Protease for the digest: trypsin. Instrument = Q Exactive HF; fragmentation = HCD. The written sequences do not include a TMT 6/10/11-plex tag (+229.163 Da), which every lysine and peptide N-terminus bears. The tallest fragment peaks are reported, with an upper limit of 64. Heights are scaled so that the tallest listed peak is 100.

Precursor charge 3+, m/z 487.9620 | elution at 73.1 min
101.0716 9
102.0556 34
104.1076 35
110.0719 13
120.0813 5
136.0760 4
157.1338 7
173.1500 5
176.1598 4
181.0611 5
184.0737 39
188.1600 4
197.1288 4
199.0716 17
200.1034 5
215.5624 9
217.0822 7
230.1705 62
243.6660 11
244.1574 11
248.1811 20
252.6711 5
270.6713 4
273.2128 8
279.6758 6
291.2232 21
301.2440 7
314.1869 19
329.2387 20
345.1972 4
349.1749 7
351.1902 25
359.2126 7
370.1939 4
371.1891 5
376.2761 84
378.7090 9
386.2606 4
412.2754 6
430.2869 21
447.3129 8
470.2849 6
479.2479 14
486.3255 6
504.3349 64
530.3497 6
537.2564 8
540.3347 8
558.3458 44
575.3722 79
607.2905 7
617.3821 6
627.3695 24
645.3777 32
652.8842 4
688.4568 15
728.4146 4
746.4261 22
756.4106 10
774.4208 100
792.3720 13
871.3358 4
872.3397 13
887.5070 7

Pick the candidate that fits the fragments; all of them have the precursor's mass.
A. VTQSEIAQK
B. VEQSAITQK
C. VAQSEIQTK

The peptide is VTQSEIAQK (A). Matched b and y ions per candidate: 11 for A, 4 for B and 2 for C.

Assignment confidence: 0.99
Annotated peaks: [(376.2761, "y1"), (504.3349, "y2"), (252.6711, "y2++"), (575.3722, "y3"), (688.4568, "y4"), (329.2387, "b1"), (430.2869, "b2"), (558.3458, "b3"), (645.3777, "b4"), (774.4208, "b5"), (887.5070, "b6"), (486.3255, "y2-H2O"), (244.1574, "y2-NH3++"), (279.6758, "y3-NH3++"), (412.2754, "b2-H2O"), (540.3347, "b3-H2O"), (627.3695, "b4-H2O"), (756.4106, "b5-H2O"), (301.2440, "a1"), (530.3497, "a3"), (617.3821, "a4"), (746.4261, "a5"), (199.0716, "SE-H2O internal"), (200.1034, "AQ internal"), (217.0822, "SE internal"), (101.0716, "imm Q"), (102.0556, "imm E"), (230.1705, "cleaved tag")]